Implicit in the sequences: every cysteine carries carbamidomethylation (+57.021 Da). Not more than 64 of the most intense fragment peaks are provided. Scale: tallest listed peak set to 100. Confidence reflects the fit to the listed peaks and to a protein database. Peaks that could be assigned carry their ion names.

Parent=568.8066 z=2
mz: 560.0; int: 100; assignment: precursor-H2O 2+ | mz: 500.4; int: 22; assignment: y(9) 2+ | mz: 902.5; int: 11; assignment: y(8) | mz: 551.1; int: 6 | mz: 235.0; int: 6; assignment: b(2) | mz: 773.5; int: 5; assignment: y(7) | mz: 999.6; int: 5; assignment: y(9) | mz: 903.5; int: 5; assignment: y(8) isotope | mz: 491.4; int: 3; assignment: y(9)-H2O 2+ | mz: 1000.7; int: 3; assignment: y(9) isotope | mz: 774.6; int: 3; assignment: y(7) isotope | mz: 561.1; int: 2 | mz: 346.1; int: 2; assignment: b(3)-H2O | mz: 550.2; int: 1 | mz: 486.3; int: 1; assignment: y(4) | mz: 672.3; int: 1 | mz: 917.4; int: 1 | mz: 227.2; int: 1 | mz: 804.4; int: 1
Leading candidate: HPETGEVIVR (0.99)
Calculated mass: 1135.5986 Da; Precursor mass error: +0.1 ppm; Bonds covered: 4 of 9; Source protein: DNA-directed RNA polymerase subunit beta' (rpoC, A0A7V9Z9X7); Order taken from the database: T4-E6, V7-R10

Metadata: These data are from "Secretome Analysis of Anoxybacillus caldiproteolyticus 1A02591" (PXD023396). Material from Thermaerobacillus caldiproteolyticus was analysed. Conditions of this sample: strain: 1A02591; material: culture supernatant (secretome); medium: casein medium (0.3% casein, 0.2% yeast extract, artificial seawater, pH 7.5); time: 12 h growth at 55°C; extract: TCA/acetone precipitated proteins, trypsin digest; genome: JAEILW000000000. The peptides come from proteins digested with trypsin. Note that the data were acquired on LTQ Orbitrap Elite with CID fragmentation. Expect fragment mass errors of up to 0.5 m/z.